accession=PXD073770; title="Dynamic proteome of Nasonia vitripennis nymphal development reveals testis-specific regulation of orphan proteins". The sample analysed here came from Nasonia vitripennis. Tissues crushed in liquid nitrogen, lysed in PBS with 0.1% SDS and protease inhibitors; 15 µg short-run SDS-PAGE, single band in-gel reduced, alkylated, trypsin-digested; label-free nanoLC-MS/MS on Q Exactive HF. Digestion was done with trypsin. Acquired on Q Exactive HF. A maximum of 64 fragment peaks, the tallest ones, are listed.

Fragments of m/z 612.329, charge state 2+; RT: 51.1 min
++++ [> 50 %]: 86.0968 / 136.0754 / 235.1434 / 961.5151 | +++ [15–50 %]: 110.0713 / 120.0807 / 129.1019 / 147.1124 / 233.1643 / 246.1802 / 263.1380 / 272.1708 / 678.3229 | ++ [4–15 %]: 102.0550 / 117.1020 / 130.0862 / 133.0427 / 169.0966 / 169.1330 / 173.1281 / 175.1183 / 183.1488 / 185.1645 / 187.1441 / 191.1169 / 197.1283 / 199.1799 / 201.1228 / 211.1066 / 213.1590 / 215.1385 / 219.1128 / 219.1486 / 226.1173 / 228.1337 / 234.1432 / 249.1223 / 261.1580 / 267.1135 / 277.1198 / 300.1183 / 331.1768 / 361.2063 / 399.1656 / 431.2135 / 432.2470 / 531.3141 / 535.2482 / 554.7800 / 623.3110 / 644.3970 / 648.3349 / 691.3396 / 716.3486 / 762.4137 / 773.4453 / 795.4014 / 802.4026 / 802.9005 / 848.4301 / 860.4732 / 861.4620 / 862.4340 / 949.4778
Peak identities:
| m/z | ion |
|---|---|
| 235.1434 | a2 |
| 136.0754 | immonium Y |
| 86.0968 | immonium L/I |
| 961.5151 | y9 |
| 129.1019 | y1-H2O |
| 147.1124 | y1 |
| 263.1380 | b2 |
| 246.1802 | y2 |
| 860.4732 | y8 |
| 130.0862 | y1-NH3 |
| 173.1281 | int VT-CO |
| 201.1228 | int VT |
| 432.2470 | y4 |
| 531.3141 | y5 |
| 644.3970 | y6 |
| 102.0550 | immonium E |
| 773.4453 | y7 |
| 431.2135 | int TSEI |
| 213.1590 | int IV |
| 361.2063 | y3 |
| 185.1645 | int IV-CO |
First choice: YVTSEIVADVK [high]
Modified residues: none; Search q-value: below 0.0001; Observed mass: 1222.643 Da; Order not fixed by the main ion series: Y1-V2